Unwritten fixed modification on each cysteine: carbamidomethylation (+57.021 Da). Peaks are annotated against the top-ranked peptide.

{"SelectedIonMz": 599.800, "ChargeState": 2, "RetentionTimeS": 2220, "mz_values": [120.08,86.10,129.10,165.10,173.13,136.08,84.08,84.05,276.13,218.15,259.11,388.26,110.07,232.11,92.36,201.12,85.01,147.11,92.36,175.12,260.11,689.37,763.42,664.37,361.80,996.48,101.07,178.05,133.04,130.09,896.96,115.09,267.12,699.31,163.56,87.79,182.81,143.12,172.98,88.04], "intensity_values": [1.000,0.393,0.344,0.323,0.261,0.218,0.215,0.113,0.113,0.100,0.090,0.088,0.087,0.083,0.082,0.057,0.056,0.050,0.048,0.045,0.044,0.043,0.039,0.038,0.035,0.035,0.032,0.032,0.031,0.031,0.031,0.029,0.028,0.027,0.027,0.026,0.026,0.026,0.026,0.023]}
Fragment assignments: 147.11 (y(1)), 218.15 (y(2)), 388.26 (y(4)), 664.37 (y(6)), 276.13 (b(2)), 129.10 (y(1)-H2O), 130.09 (y(1)-NH3), 201.12 (y(2)-NH3), 259.11 (b(2)-NH3), 232.11 (CV-CO internal), 260.11 (CV internal), 84.05 (immonium E-H2O), 84.08 (immonium K-NH3), 86.10 (immonium L/I), 101.07 (immonium Q), 120.08 (immonium F), 133.04 (immonium C(cam))
Sequence: FQCVFEGIAK - confident
Matched intensity: 64%
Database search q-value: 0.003
Precursor neutral mass: 1197.585 Da
Order not shown by the fragments: F1-Q2, C3-V4, F5-E6, G7-I8

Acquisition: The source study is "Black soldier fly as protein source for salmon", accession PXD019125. Sample: Salmo salar. Sample details: material: skin mucus; time: 7 weeks of feeding. The proteins were cleaved with trypsin. Instrument used: Q Exactive. Fragmentation used: HCD.